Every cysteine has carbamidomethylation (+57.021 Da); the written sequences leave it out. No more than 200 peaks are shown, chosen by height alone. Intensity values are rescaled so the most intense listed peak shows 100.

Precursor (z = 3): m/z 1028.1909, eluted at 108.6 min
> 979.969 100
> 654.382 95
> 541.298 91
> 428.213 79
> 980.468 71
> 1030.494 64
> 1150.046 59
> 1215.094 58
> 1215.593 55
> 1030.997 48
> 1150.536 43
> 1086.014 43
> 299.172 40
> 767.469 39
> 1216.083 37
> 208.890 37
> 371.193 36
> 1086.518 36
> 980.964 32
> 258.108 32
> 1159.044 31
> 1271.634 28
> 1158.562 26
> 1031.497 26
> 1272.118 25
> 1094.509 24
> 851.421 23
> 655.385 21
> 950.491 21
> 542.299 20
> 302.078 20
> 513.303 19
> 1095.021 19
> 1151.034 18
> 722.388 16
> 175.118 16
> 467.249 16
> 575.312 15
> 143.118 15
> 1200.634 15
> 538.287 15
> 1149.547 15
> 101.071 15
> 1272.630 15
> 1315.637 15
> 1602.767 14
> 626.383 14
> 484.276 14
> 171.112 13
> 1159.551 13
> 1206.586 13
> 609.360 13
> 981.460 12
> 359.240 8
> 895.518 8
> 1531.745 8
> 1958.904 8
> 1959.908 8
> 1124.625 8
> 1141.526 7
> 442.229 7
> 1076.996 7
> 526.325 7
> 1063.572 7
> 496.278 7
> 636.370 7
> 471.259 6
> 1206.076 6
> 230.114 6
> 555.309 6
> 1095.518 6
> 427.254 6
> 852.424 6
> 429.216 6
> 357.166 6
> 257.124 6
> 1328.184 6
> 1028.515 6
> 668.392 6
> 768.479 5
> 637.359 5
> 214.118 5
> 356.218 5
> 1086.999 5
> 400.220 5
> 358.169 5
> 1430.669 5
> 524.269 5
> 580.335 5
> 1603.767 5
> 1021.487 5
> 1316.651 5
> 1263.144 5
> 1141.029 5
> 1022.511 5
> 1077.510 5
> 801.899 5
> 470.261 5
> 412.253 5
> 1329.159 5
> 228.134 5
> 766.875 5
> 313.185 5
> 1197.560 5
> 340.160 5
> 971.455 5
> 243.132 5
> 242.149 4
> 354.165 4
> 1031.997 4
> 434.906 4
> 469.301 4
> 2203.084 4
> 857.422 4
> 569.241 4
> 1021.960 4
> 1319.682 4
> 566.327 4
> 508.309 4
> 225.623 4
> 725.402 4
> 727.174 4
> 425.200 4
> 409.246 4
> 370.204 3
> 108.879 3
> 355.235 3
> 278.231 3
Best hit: AVQELLLQQTPMQATDDHLVEFSEALR
Est. probability: 0.99
Modifications: none; Calculated mass: 3081.5441 Da; Precursor mass error: +2.2 ppm; Intensity explained: 77%; Bonds covered: 21 of 26; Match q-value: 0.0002
Interpreted peaks: 101.07 -> imm(Q); 143.12 -> a2; 171.11 -> b2; 175.12 -> y1; 228.13 -> internal VQ; 230.11 -> internal QT; 242.15 -> internal LQ; 243.13 -> internal EL; 257.12 -> internal QQ; 258.11 -> internal QE; 299.17 -> b3; 340.16 -> internal QQT-H2O; 355.24 -> internal LLQ; 356.22 -> internal ELL; 358.17 -> internal QQT; 359.24 -> y3; 371.19 -> internal QEL; 400.22 -> a4; 428.21 -> b4; 429.22 -> b4 M+1; 469.30 -> internal ELLL; 470.26 -> internal VQEL; 471.26 -> y4-NH3; 484.28 -> internal QELL; 513.30 -> a5; 524.27 -> b5-NH3; 541.30 -> b5; 542.30 -> b5 M+1; 575.31 -> y5; 626.38 -> a6; 636.37 -> b6-H2O; 637.36 -> b6-NH3; 654.38 -> b6; 655.39 -> b6 M+1; 722.39 -> y6; 767.47 -> b7; 768.48 -> b7 M+1; 801.90 -> y14++; 851.42 -> y7; 852.42 -> y7 M+1; 857.42 -> y15-NH3++; 895.52 -> b8; 950.49 -> y8; 971.46 -> y17-NH3++; 979.97 -> y17++; 980.47 -> y17++ M+1; 980.96 -> y17++ M+2; 981.46 -> y17++ M+3; 1021.49 -> y18-H2O++; 1021.96 -> y18-NH3++; 1022.51 -> p-NH3+++; 1030.49 -> y18++; 1031.00 -> y18++ M+1; 1031.50 -> y18++ M+2; 1032.00 -> y18++ M+3; 1063.57 -> y9; 1086.01 -> y19-NH3++; 1086.52 -> y19-NH3++ M+1; 1094.51 -> y19++; 1124.63 -> b10; 1149.55 -> y20-H2O++; 1150.05 -> y20-NH3++; 1158.56 -> y20++; 1200.63 -> y10; 1206.08 -> y21-H2O++; 1206.59 -> y21-NH3++; 1215.09 -> y21++; 1215.59 -> y21++ M+1; 1263.14 -> y22-NH3++; 1271.63 -> y22++; 1315.64 -> y11; 1316.65 -> y11 M+1; 1319.68 -> y23-NH3++; 1328.18 -> y23++; 1430.67 -> y12; 1531.75 -> y13; 1602.77 -> y14; 1603.77 -> y14 M+1; 1958.90 -> y17; 1959.91 -> y17 M+1

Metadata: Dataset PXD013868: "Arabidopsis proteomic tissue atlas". The sample derives from Arabidopsis thaliana. Sample details: strain: Columbia-0; genotype: wild type. Proteins were digested with trypsin. Instrument used: Q Exactive HF. Fragmentation used: HCD.